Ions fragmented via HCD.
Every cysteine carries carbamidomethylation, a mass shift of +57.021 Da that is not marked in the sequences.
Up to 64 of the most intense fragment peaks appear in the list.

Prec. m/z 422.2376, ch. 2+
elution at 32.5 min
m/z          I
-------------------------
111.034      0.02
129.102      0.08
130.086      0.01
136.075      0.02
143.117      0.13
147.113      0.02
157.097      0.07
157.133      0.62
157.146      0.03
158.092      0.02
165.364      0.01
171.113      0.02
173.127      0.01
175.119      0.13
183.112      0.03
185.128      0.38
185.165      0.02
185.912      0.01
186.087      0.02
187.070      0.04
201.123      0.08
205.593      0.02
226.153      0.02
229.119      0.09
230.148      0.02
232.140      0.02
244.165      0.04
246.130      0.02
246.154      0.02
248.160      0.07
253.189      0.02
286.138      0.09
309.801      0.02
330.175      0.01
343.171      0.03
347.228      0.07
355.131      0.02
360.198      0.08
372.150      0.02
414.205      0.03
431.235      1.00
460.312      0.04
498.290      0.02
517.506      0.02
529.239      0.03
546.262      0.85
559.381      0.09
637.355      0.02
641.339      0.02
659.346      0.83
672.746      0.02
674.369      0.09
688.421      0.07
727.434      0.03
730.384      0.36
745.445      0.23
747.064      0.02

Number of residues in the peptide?
It contains 8 residues.

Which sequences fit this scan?
- LAIDANAR: 99%

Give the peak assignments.
157.133 a2, 158.092 y1-NH3, 175.119 y1, 185.128 b2, 186.087 int. AN, 187.070 int. DA, 201.123 int. ID-CO, 229.119 int. ID, 246.154 y2, 330.175 y6^2+, 343.171 y3-NH3, 360.198 y3, 372.150 int. DANA, 414.205 y4-NH3, 431.235 y4, 529.239 y5-NH3, 546.262 y5, 641.339 y6-H2O, 659.346 y6, 730.384 y7

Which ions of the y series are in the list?
y1, y2, y3, y4, y5, y6 and y7.